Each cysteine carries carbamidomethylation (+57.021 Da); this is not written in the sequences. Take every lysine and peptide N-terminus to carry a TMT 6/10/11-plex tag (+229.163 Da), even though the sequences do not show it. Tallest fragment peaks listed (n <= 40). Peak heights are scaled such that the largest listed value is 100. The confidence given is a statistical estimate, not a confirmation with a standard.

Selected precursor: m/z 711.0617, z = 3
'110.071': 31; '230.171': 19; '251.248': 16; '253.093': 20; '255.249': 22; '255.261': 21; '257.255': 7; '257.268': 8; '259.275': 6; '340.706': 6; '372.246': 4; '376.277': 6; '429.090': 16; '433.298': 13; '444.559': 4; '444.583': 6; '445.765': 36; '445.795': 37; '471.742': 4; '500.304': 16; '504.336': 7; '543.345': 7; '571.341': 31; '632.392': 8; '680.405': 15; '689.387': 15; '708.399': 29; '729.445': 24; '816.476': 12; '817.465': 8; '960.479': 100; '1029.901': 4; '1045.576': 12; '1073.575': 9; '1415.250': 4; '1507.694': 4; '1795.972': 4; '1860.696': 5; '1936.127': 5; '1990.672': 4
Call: AAQAHHDIIESPGAAGK
Confidence: 99%
Modified residues: only the fixed ones
Explained intensity: 61%
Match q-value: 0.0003
From protein: Crystallin, zeta (quinone reductase) (A0A3Q2G0L5)
Position in protein: 307-323
Protein's organism: Cyprinodon variegatus
Residues whose order the peaks leave open: A1-A2, H6-D7, I9-E10, G13-A14
Ions assigned: imm(H) = 110.071 | cleaved tag = 230.171 | internal HD = 253.093 | b2 = 372.246 | y1 = 376.277 | y2 = 433.298 | b7-H2O²⁺ = 471.742 | b3 = 500.304 | y3 = 504.336 | a4 = 543.345 | b4 = 571.341 | y5 = 632.392 | a5 = 680.405 | b5 = 708.399 | y6 = 729.445 | y7 = 816.476 | b7 = 960.479 | a8 = 1045.576 | b8 = 1073.575

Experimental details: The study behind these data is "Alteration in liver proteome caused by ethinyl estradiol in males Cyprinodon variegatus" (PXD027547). The specimen is from Cyprinodon variegatus. Sample details: run type: fraction series; material: liver; sex: male; TMT mix: 5 ethinyl estradiol 100 ng/L pools and 5 solvent control (DMSO) pools; time: 7 days exposure. The proteins underwent trypsin digestion. Which instrument? LTQ Orbitrap Elite.